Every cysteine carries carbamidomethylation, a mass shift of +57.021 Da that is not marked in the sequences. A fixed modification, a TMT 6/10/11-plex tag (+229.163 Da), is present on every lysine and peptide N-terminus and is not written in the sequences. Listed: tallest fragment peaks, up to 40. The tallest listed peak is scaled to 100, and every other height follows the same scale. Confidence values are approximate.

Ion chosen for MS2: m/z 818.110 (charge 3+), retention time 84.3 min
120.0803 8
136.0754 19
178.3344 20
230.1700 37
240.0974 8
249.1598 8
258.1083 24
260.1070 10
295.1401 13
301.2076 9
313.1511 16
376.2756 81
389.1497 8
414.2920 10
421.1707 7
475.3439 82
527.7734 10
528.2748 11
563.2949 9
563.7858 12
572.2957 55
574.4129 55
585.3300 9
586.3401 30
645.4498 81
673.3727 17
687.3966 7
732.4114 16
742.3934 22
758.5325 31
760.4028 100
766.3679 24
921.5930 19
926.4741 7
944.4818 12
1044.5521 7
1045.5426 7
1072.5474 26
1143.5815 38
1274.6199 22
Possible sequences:
1. ALGDSSPSQAMQEYIAVVK (very high, 99%)
Modifications: only the fixed ones
Monoisotopic mass: 2451.3085 Da
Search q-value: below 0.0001
Protein match: Acyl-CoA-binding domain-containing protein 6 (ACBD6, Q9BR61)
Precursor neutral mass: 2451.308 Da
Residues whose order the peaks leave open: G3-D4, P7-S8, Q12-E13
Annotated peaks: 376.28 y1 | 475.34 y2 | 574.41 y3 | 645.45 y4 | 758.53 y5 | 921.59 y6 | 301.21 b1 | 414.29 b2 | 586.34 b4 | 673.37 b5 | 760.40 b6 | 944.48 b8 | 1072.55 b9 | 1143.58 b10 | 1274.62 b11 | 742.39 b6-H2O | 926.47 b8-H2O | 732.41 a6 | 1044.55 a9 | 240.10 QE-H2O internal | 258.11 QE internal | 260.11 MQ internal | 295.14 PSQ-H2O internal | 313.15 PSQ internal | 389.15 MQE internal | 421.17 QEY internal | 136.08 immonium Y | 230.17 cleaved tag

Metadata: Origin (species): Homo sapiens. Sample details: material: cultured cells. The peptides come from proteins digested with trypsin. Acquisition: HCD on Orbitrap Fusion Lumos.